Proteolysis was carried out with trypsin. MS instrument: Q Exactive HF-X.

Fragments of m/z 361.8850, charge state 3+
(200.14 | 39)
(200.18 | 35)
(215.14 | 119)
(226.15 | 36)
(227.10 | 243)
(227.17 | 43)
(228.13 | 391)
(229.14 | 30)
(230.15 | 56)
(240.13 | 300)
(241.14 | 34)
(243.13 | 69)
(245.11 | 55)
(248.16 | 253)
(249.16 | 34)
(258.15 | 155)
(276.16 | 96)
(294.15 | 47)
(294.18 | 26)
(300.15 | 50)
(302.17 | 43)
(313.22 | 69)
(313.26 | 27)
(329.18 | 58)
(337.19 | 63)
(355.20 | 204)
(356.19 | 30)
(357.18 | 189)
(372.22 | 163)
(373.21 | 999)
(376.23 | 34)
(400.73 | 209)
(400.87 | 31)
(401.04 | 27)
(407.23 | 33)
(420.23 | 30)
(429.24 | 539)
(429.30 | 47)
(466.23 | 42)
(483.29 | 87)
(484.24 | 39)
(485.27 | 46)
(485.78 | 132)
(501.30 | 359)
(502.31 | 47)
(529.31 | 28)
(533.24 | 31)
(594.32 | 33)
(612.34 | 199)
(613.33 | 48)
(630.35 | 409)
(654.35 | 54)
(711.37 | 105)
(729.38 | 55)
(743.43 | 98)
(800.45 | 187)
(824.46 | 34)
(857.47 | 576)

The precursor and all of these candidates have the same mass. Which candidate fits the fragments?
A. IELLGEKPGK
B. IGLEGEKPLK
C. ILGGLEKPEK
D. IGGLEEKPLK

Pick C, ILGGLEKPEK.

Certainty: 0.99
What each peak is: [(276.16, "y2"), (373.21, "y3"), (501.30, "y4"), (630.35, "y5"), (743.43, "y6"), (372.22, "y6(2+)"), (800.45, "y7"), (400.73, "y7(2+)"), (857.47, "y8"), (429.24, "y8(2+)"), (485.78, "y9(2+)"), (258.15, "y2-18"), (355.20, "y3-18"), (483.29, "y4-18"), (612.34, "y5-18"), (613.33, "y5-17"), (420.23, "y8-18(2+)"), (357.18, "int. GGLE"), (484.24, "int. EKPE")]